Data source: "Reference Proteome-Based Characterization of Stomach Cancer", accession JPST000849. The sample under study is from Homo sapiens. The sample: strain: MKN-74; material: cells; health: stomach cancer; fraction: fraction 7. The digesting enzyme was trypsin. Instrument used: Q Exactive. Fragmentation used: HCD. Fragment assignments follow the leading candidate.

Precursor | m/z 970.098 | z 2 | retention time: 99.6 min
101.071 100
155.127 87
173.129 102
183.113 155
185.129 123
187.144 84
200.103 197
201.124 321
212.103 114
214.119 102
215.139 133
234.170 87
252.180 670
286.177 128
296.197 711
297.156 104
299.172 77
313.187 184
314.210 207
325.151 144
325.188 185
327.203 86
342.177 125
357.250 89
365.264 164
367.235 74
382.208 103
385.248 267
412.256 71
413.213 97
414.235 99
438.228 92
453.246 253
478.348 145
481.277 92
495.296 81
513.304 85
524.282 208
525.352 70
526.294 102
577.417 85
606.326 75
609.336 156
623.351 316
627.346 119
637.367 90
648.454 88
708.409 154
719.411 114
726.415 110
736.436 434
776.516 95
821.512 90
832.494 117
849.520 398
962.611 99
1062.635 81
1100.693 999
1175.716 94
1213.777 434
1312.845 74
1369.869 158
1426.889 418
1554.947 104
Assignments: 101.071 -> immonium Q, 155.127 -> y1, 173.129 -> a2, 183.113 -> b2-H2O, 185.129 -> int. IA, 187.144 -> int. TI-CO, 200.103 -> int. AQ, 201.124 -> b2, 212.103 -> int. PN, 214.119 -> int. GGV, 215.139 -> int. TI, 234.170 -> y2-H2O, 252.180 -> y2, 286.177 -> int. TIA, 296.197 -> b3-H2O, 299.172 -> int. QAV, 313.187 -> int. IAQ, 314.210 -> b3, 325.188 -> int. LPN, 327.203 -> int. GGVL, 342.177 -> int. QGGV, 357.250 -> a4, 365.264 -> y3, 367.235 -> b4-H2O, 385.248 -> b4, 412.256 -> int. IQAV, 414.235 -> int. TIAQ, 453.246 -> int. PNIQ, 478.348 -> y4, 495.296 -> b5-H2O, 513.304 -> b5, 524.282 -> int. PNIQA, 577.417 -> y5, 609.336 -> b7-H2O, 623.351 -> int. PNIQAV, 627.346 -> b7, 648.454 -> y6, 708.409 -> b8-H2O, 726.415 -> b8, 776.516 -> y7, 1100.693 -> y10, 1213.777 -> y11, 1312.845 -> y12, 1369.869 -> y13, 1426.889 -> y14, 1554.947 -> y15
Top hit: VTIAQGGVLPNIQAVLLPK(+8.01)
Posterior probability: 0.99
Elemental formula: C83[13C]6H155N21[15N]2O24; Monoisotopic mass: 1938.1757 Da; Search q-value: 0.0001